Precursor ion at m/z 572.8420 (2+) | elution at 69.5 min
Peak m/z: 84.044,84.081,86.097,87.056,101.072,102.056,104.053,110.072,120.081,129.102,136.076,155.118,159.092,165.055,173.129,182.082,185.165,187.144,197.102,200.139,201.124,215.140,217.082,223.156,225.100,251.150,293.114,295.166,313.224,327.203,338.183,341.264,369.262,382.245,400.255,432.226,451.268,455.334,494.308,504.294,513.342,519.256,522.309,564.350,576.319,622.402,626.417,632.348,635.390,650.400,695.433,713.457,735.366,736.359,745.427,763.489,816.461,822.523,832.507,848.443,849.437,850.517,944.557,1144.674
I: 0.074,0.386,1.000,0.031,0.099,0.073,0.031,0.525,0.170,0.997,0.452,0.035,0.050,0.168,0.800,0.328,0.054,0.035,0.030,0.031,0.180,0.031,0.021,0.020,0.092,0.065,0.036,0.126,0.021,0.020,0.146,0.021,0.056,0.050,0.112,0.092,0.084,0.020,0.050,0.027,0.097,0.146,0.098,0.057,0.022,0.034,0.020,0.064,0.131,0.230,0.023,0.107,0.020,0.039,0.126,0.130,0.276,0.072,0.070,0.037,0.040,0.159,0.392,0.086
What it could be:
#1 TVKALISHLY - 99%
Mods: none; Monoisotopic mass: 1143.6652 Da; Error: +3.7 ppm; Share of listed intensity explained: 68%; Bond coverage: 8 of 9; Protein: Arf-GAP with Rho-GAP domain, ANK repeat and PH domain-containing protein 1 (ARAP1, Q96P48); Protein positions: 1081-1090; Stretches of unproven order: T1-V2
Annotation: 84.081 [Imm-K-NH3]; 86.097 [Imm-L/I]; 110.072 [Imm-H]; 136.076 [Imm-Y]; 173.129 [a2]; 182.082 [y1]; 197.102 [int(SH-CO)]; 200.139 [int(KA)]; 201.124 [b2]; 223.156 [int(HL-CO)]; 225.100 [int(SH)]; 251.150 [int(HL)]; 295.166 [y2]; 313.224 [int(KAL)]; 338.183 [int(ISH)]; 382.245 [b4-H2O]; 400.255 [b4]; 432.226 [y3]; 451.268 [int(LISH)]; 513.342 [b5]; 519.256 [y4]; 626.417 [b6]; 632.348 [y5]; 713.457 [b7]; 745.427 [y6]; 816.461 [y7]; 822.523 [a8]; 832.507 [b8-H2O]; 850.517 [b8]; 944.557 [y8]; 1144.674 [p]

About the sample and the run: The sample derives from Homo sapiens. The peptides under study were measured in the absence of a protease digestion step. Instrument | orbitrap.